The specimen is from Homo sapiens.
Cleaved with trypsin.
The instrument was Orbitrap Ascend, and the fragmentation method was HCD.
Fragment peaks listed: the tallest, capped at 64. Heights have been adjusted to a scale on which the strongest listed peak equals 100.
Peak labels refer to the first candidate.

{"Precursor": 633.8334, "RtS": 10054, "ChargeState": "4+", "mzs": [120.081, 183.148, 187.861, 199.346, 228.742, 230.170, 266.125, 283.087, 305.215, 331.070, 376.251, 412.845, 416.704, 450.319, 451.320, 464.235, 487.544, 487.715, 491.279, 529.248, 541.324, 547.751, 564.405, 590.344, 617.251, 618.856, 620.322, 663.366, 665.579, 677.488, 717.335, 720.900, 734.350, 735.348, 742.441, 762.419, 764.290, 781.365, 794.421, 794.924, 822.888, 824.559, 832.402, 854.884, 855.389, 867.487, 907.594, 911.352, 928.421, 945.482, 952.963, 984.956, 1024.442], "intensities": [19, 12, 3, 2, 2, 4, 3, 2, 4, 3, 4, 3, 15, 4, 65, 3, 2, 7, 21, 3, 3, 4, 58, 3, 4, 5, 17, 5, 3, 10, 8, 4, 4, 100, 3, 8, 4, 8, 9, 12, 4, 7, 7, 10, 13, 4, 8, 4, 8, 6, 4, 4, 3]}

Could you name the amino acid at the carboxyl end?
K (lysine).

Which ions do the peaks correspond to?
y1: 451.32
y2: 564.41
y3: 677.49
y4: 824.56
y7²⁺: 618.86
y9²⁺: 720.90
y10²⁺: 794.42
b1: 376.25
b2: 491.28
b3: 620.32
b4: 735.35
b5: 832.40
b6: 945.48
b10²⁺: 717.34
b11²⁺: 781.37
b12²⁺: 854.88
b13²⁺: 928.42
b14²⁺: 984.96
y5-CH4SO: 907.59
y10-CH4SO²⁺: 762.42
int HQ: 266.13
imm F: 120.08
tag ion: 305.22
y10²⁺ isotope: 794.92
b12²⁺ isotope: 855.39

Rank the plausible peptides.
[+304.2071]-ADEDPIM[+15.9949]GFHQM[+15.9949]FLLK[+304.2071]
Confidence: near certain

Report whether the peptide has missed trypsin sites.
None present.

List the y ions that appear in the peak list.
y1, y2, y3, y4, y7, y9 and y10.

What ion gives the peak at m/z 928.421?
It is b13²⁺ at m/z 928.421: the first 13 residues (ADEDPIMGFHQMF), charge 2+.

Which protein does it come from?
Nuclear transport factor 2 (NUTF2, P61970), residues 91 to 106.